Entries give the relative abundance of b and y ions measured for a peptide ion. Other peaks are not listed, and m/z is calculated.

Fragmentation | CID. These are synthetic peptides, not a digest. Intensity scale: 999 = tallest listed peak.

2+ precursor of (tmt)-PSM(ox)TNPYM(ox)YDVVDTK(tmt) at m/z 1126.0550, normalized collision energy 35
477.323 -> 999 = y(2)
592.350 -> 285 = y(3)
776.381 -> 285 = b(5)
790.487 -> 428 = y(5)
1461.623 -> 143 = b(10)
1475.729 -> 285 = y(10)
1774.786 -> 428 = b(13)

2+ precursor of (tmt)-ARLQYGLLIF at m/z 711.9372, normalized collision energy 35
279.170 -> 20 = y(2)
459.772 -> 50 = b(6)^2
516.314 -> 300 = b(7)^2
572.856 -> 999 = b(8)^2
629.398 -> 799 = b(9)^2
698.451 -> 20 = b(4)
861.514 -> 10 = b(5)
918.536 -> 20 = b(6)
1031.620 -> 110 = b(7)
1144.704 -> 180 = b(8)
1257.788 -> 10 = b(9)

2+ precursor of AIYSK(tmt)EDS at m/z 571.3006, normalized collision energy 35
185.128 -> 50 = b(2)
221.077 -> 20 = y(2)
348.192 -> 70 = b(3)
350.119 -> 60 = y(3)
396.744 -> 30 = b(5)^2
435.224 -> 60 = b(4)
461.266 -> 180 = b(6)^2
479.240 -> 999 = y(6)^2
518.779 -> 500 = b(7)^2
535.782 -> 669 = y(7)^2
707.377 -> 90 = y(4)
792.482 -> 230 = b(5)
794.409 -> 290 = y(5)
921.524 -> 70 = b(6)
957.473 -> 180 = y(6)

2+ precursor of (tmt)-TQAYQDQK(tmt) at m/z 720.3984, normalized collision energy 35
331.218 -> 80 = b(1)
376.276 -> 90 = y(1)
459.276 -> 120 = b(2)
504.334 -> 839 = y(2)
530.314 -> 150 = b(3)
619.361 -> 110 = y(3)
693.377 -> 180 = b(4)
747.420 -> 90 = y(4)
821.435 -> 100 = b(5)
910.483 -> 180 = y(5)
936.462 -> 999 = b(6)
981.520 -> 150 = y(6)
1064.521 -> 60 = b(7)
1109.579 -> 80 = y(7)

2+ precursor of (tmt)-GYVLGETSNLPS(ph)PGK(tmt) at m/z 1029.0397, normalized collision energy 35
376.276 -> 539 = y(1)
433.297 -> 50 = y(2)
450.255 -> 50 = b(2)
511.268 -> 30 = y(7)^2
530.350 -> 529 = y(3)
549.323 -> 100 = b(3)
554.784 -> 40 = y(8)^2
605.308 -> 30 = y(9)^2
662.407 -> 160 = b(4)
697.348 -> 240 = y(4)
698.340 -> 50 = y(11)^2
719.429 -> 60 = b(5)
754.882 -> 90 = y(12)^2
794.401 -> 240 = y(5)
804.416 -> 110 = y(13)^2
848.472 -> 250 = b(6)
885.947 -> 130 = y(14)^2
907.485 -> 160 = y(6)
949.519 -> 390 = b(7)
1021.528 -> 10 = y(7)
1036.551 -> 70 = b(8)
1108.560 -> 70 = y(8)
1150.594 -> 240 = b(9)
1209.608 -> 90 = y(9)
1263.678 -> 999 = b(10)
1338.650 -> 50 = y(10)
1360.731 -> 40 = b(11)
1395.672 -> 50 = y(11)
1508.756 -> 30 = y(12)
1527.729 -> 30 = b(12)
1607.824 -> 20 = y(13)
1624.782 -> 10 = b(13)
1681.804 -> 130 = b(14)

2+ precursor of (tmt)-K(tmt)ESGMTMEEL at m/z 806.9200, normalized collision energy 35
496.286 -> 60 = b(5)^2
546.810 -> 190 = b(6)^2
587.428 -> 40 = b(1)
612.330 -> 230 = b(7)^2
676.851 -> 799 = b(8)^2
716.471 -> 50 = b(2)
741.373 -> 999 = b(9)^2
860.524 -> 20 = b(4)
991.565 -> 50 = b(5)
1092.612 -> 50 = b(6)
1223.653 -> 30 = b(7)
1352.695 -> 30 = b(8)

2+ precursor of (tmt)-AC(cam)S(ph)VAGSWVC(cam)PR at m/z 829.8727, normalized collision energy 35
272.172 -> 80 = y(2)
301.207 -> 90 = b(1)
402.695 -> 20 = y(6)^2
431.205 -> 30 = y(7)^2
432.202 -> 140 = y(3)
461.238 -> 60 = b(2)
466.724 -> 20 = y(8)^2
516.258 -> 30 = y(9)^2
531.271 -> 130 = y(4)
599.757 -> 40 = y(10)^2
628.236 -> 30 = b(3)
679.773 -> 60 = y(11)^2
717.350 -> 220 = y(5)
727.305 -> 150 = b(4)
798.342 -> 999 = b(5)
804.382 -> 200 = y(6)
855.363 -> 70 = b(6)
861.404 -> 230 = y(7)
932.441 -> 290 = y(8)
942.395 -> 90 = b(7)
1031.509 -> 360 = y(9)
1128.475 -> 30 = b(8)
1198.507 -> 40 = y(10)
1227.543 -> 150 = b(9)
1358.538 -> 30 = y(11)
1387.574 -> 60 = b(10)
1484.626 -> 60 = b(11)